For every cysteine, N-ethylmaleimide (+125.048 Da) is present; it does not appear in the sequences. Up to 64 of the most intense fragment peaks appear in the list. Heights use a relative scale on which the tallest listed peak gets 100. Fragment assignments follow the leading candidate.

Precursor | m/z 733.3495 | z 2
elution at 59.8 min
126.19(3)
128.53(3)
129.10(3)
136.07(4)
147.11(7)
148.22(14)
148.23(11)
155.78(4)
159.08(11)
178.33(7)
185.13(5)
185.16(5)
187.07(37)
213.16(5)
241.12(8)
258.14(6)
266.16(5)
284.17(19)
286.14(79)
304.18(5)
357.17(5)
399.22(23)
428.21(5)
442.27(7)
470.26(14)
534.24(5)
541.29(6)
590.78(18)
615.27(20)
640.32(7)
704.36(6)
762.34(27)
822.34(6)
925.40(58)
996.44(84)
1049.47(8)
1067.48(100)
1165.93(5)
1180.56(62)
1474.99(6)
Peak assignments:
  1067.48 y(9)
  996.44 y(8)
  286.14 b(3)
  1180.56 y(10)
  925.40 y(7)
  187.07 b(2)
  762.34 y(6)
  399.22 b(4)
  615.27 y(5)
  284.17 y(2)
  590.78 y(10)^2
  470.26 b(5)
  159.08 a(2)
  1049.47 y(9)-H2O
  640.32 y(11)^2
  147.11 y(1)
  541.29 b(6)
  258.14 a(3)
  704.36 b(7)
  534.24 y(9)^2
  185.16 VL-CO internal
  266.16 y(2)-H2O
  185.13 LA internal
  213.16 VL internal
  136.07 imm(Y)
  129.10 y(1)-H2O
Best match: DAVLAAYFSEDHK
Probability correct: 99%
Close rivals: none
Elemental formula: C66H96N16O22; Theoretical neutral mass: 1464.6885 Da; Bond coverage: 9 of 12; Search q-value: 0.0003; Residues the ladder does not order: D1-A2, S9-D11

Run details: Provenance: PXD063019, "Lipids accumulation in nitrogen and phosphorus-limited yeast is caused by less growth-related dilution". Species listed for the study: Yarrowia lipolytica and Rhodotorula toruloides. Cleaved with trypsin. Fragmentation mode: HCD.